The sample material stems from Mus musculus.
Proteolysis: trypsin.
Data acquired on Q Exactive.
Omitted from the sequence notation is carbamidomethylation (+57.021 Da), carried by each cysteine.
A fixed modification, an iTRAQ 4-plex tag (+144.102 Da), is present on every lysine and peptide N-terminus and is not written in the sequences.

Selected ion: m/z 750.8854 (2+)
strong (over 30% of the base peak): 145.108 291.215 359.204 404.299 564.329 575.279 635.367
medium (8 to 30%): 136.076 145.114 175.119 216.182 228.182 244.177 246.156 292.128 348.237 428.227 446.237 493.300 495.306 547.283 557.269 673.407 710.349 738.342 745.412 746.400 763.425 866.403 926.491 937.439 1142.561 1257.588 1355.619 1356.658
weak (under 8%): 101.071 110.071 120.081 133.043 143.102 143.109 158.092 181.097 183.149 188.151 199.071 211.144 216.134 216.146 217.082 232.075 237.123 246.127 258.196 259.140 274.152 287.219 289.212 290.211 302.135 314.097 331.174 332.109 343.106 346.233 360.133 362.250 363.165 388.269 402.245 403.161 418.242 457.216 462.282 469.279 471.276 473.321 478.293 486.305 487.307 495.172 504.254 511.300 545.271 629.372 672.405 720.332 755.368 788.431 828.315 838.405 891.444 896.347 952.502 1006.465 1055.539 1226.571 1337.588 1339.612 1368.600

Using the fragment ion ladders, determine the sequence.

The precursor ion (m/z 750.8854, charge 2+) has a neutral mass of 1499.756 Da.

y series read C-terminus first; origin at water plus a proton (19.018):
y1 291.215: +272.197 = K(+144.10)
y2 404.299: +113.084 = L/I
y3 564.329: +160.030 = C(+57.02)
y4 635.367: +71.038 = A
y5 763.425: +128.058 = Q
y6 926.491: +163.066 = Y
y7 1055.539: +129.048 = E
y8 1142.561: +87.022 = S
y9 1257.588: +115.027 = D
How far from the last y ion to MH+? 243.18 = V with the terminal +144.10

b ladder, starting at 1.007 for a proton, read from the N-terminus:
b1 244.177: +243.170 = V with the terminal +144.10
b2 359.204: +115.027 = D
b3 446.237: +87.033 = S
b4 575.279: +129.042 = E
b5 738.342: +163.063 = Y
b6 866.403: +128.061 = Q
b7 937.439: +71.036 = A
From the final b ion to the whole peptide (MH+ minus water): 545.31 = a gap (residues unknown)

Result: VDSEYQACLK, 1499.753 Da (calculated). Caveat: nothing in these steps tells L from I.

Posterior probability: 0.99
Fragment assignments:
101.07	imm(Q)
133.04	imm(C(cam))
136.08	imm(Y)
145.11	intact tag
199.07	internal SE-H2O
216.18	a(1)
217.08	internal SE
232.08	internal AC
244.18	b(1)
291.22	y(1)
292.13	internal YQ
314.10	internal DSE-H2O
332.11	internal DSE
359.20	b(2)
360.13	internal QAC
363.17	internal YQA
404.30	y(2)
418.24	a(3)
428.23	b(3)-H2O
446.24	b(3)
495.17	internal DSEY
547.28	a(4)
557.27	b(4)-H2O
564.33	y(3)
575.28	b(4)
635.37	y(4)
710.35	a(5)
720.33	b(5)-H2O
738.34	b(5)
746.40	y(5)-NH3
763.43	y(5)
838.41	a(6)
866.40	b(6)
926.49	y(6)
937.44	b(7)
1055.54	y(7)
1142.56	y(8)
1257.59	y(9)